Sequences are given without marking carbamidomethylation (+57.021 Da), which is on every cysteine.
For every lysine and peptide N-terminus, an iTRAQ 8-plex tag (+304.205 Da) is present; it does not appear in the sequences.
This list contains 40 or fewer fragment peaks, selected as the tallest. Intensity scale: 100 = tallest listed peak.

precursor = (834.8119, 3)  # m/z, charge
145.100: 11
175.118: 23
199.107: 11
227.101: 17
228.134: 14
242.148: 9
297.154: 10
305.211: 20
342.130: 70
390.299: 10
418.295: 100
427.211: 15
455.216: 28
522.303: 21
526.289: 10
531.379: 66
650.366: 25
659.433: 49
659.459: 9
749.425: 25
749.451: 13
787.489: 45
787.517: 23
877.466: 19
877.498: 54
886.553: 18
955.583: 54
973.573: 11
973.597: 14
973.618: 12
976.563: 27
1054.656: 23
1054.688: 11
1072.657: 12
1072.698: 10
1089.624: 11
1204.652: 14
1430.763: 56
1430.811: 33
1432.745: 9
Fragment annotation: 175.118: y1 +R | 522.303: y4 +AYL | 650.366: y5 +Q | 749.425: y6 +V | 877.498: y7 +Q | 976.563: y8 +V | 1089.624: y9 +L | 1204.652: y10 +D | 1430.763: y12 +PE | 418.295: b1 +I | 531.379: b2 +L | 659.433: b3 +Q | 787.489: b4 +Q | 886.553: b5 +V | 973.597: b6 +S | 1072.657: b7 +V | 955.583: b6-H2O | 1054.656: b7-H2O | 390.299: a1 | 199.107: internal-PE-CO | 227.101: internal-PE | 228.134: internal-QV | 242.148: internal-LQ | 342.130: internal-PED | 305.211: whole tag
What it could be: {"ILQQVSVPEDLVQVQAYLR": "very strong, 99%"}
Elemental formula: C106[13C]7H188N29[15N]O33 | Monoisotopic mass: 2501.4160 Da | Precursor mass error: -0.9 ppm | Matched intensity: 78% | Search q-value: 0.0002 | Organism: Arachis hypogaea | Measured neutral mass: 2501.414 Da | Order not fixed by the main ion series: P8-E9, A16-L18

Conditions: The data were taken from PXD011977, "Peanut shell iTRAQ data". The biological source of the sample is Arachis hypogaea. Experimental condition: run type: fraction series; material: shell; extract: high-pH reversed-phase peptide fraction; itraq channels: mixed treatment conditions. The protein sample was treated with trypsin for digestion. Data acquired on TripleTOF 5600.